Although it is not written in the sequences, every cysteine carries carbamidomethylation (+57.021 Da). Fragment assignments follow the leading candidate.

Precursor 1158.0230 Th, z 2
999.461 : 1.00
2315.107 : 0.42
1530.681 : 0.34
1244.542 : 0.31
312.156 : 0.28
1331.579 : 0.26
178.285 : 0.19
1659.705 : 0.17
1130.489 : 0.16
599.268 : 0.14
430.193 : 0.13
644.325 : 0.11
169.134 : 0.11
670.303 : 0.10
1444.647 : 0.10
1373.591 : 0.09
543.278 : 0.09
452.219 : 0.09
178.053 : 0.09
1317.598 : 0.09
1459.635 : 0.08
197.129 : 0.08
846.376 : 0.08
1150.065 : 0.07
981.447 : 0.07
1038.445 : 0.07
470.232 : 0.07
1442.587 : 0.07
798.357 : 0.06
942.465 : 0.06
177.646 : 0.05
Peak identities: y4 at 430.193; y5 +L at 543.278; y6 +T at 644.325; y9 +PEE at 999.461; y12 +GGM at 1244.542; y13 +S at 1331.579; y14 +Q at 1459.635; y15 +A at 1530.681; y16 +E at 1659.705; y9-H2O at 981.447; int. VP-CO at 169.134; int. VP at 197.129; int. PVD at 312.156; int. PVDSAE at 599.268
Match: SVPVDSAEAQSGGMPEETLEN(-17.03)GK
Confidence: tentative

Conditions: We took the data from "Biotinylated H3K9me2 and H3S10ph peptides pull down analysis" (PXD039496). Species: Mus musculus. The sample: strain: EGFP-SSC cell line; material: spermatogonial stem cell lysate; treatment: H3S10ph peptide bait; time: 48 h differentiation co-culture; extract: biotin-streptavidin peptide pull-down, on-bead digest. Proteolysis was carried out with trypsin. These spectra were measured on Orbitrap Fusion Lumos. Fragment peaks have been charge-reduced to 1+ wherever their charge could be determined.